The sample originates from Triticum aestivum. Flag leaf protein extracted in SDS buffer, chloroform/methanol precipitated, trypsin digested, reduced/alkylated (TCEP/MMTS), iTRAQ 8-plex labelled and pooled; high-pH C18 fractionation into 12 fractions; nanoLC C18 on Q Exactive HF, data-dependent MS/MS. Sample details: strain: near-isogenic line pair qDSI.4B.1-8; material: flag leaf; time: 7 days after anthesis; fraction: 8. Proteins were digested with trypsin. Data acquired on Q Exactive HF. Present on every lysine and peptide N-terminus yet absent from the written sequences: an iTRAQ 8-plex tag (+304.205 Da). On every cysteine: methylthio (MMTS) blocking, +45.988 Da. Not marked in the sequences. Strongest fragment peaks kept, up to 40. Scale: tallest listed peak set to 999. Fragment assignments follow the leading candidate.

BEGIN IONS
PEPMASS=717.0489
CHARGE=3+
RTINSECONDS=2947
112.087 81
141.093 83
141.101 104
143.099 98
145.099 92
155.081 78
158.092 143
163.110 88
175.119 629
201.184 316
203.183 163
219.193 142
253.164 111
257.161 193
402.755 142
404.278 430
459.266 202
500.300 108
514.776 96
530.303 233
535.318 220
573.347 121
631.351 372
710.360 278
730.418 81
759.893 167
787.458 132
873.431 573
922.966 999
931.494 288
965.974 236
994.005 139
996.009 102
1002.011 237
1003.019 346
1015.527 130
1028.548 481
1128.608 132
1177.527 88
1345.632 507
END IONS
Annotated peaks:
* 175.119 = y1
* 459.266 = y5
* 530.303 = y6
* 631.351 = y7
* 730.418 = y8
* 931.494 = y11
* 1028.548 = y12
* 514.776 = y12^2
* 1345.632 = y15
* 873.431 = y18^2
* 404.278 = b1
* 535.318 = b2
* 402.755 = b4^2
* 710.360 = b11^2
* 759.893 = b12^2
* 158.092 = y1-NH3
* 257.161 = y2-NH3
* 155.081 = internal PG
* 112.087 = imm. R-NH3
Top candidate: VMLRPACPGSGVTAGGAVR
Posterior probability: 99%
Mods: only the fixed ones | Chemical formula: C83[13C]7H157N28[15N]O25S3 | Calculated monoisotopic mass: 2148.1273 Da | Precursor mass error: -1.1 ppm | Intensity explained: 57% | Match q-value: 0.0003 | Residues whose order the peaks leave open: L3-R4, P5-C7, G9-G11, G15-V18